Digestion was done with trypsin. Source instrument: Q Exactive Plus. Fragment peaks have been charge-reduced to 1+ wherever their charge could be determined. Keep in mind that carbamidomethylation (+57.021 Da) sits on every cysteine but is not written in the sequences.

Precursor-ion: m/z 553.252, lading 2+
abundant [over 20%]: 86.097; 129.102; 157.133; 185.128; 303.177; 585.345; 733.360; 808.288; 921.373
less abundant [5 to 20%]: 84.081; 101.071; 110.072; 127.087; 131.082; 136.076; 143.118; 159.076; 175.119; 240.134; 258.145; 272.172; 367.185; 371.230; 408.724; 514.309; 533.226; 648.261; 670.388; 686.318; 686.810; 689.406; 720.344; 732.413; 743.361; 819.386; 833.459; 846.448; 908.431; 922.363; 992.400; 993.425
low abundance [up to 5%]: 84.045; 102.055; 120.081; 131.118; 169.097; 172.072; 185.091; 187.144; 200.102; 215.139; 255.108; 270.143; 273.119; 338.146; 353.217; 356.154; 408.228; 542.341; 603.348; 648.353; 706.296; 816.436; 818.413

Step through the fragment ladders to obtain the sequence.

Given a precursor m/z of 553.252 and a charge of 2+, the neutral mass equals 1104.489 Da.

Reading the y ions from the C-terminus, with water plus a proton (19.018) as the start:
y1 175.119: +156.101 = R
y2 303.177: +128.058 = Q
y4 533.226: +230.049 = possibly D + D
y5 648.261: +115.035 = D
y6 808.288: +160.027 = C(+57.02)
y7 921.373: +113.085 = L/I
y8 992.400: +71.027 = A
MH+ minus the last y ion: 113.10 = L/I

Together the steps give LALCD[gap 230.049]QR, with each open stretch written as its mass. L is written for L/I.

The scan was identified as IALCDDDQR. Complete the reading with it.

The gap of 230.049 is DD, calculated 230.054.
Total: 1104.487 Da calculated, 1104.489 Da from the precursor.

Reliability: 99%
Ion assignments: imm(L/I) at 86.097 | y6 at 808.288 | b2 at 185.128 | y7 at 921.373 | y2 at 303.177 | a2 at 157.133 | y1 at 175.119 | y5 at 648.261 | y8 at 992.400 | imm(Q) at 101.071 | y4 at 533.226 | imm(Q-NH3) at 84.045